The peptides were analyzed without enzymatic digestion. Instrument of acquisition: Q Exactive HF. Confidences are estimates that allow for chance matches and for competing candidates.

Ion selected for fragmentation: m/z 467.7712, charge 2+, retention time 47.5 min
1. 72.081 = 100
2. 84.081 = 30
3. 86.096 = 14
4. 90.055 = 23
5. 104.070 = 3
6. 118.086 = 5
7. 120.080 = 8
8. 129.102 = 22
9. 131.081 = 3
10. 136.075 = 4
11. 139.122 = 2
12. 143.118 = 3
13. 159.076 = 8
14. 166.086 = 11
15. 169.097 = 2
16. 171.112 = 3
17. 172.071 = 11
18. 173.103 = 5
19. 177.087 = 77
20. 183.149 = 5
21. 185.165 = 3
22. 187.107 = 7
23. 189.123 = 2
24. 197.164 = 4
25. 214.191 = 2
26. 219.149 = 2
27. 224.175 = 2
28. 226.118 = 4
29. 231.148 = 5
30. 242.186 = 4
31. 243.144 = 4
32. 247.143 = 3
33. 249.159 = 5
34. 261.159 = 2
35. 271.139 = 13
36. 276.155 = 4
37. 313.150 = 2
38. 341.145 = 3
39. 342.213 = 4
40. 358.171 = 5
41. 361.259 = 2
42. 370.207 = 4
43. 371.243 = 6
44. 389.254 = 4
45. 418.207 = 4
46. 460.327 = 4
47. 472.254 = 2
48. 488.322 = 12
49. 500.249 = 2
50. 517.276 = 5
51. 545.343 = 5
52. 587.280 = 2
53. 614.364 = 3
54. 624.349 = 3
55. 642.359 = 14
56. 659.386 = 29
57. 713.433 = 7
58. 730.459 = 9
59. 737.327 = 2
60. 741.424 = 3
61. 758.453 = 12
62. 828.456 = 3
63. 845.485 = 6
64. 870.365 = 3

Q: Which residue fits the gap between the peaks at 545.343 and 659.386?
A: The match is asparagine (N): gap 114.043, residue mass 114.043.

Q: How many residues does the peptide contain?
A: The peptide has 9 residues.

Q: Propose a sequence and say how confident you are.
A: KIFVGNVSA (99%)

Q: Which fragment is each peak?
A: 72.081 imm(V), 177.087 y2, 84.081 imm(K-NH3), 659.386 b6, 90.055 y1, 642.359 b6-NH3, 86.096 imm(L/I), 271.139 int. VGN, 758.453 b7, 488.322 b4, 172.071 int. GN, 730.459 a7, 159.076 y2-H2O, 120.080 imm(F), 187.107 int. VS, 845.485 b8, 371.243 b3-H2O, 358.171 int. GNVS, 545.343 b5, 389.254 b3, 418.207 int. FVGN, 460.327 a4, 370.207 int. VGNV, 242.186 b2, 276.155 y3, 828.456 b8-NH3, 247.143 int. FV, 741.424 b7-NH3, 169.097 int. VS-H2O, 214.191 a2, 219.149 int. FV-CO, 361.259 a3, 261.159 int. IF, 224.175 b2-H2O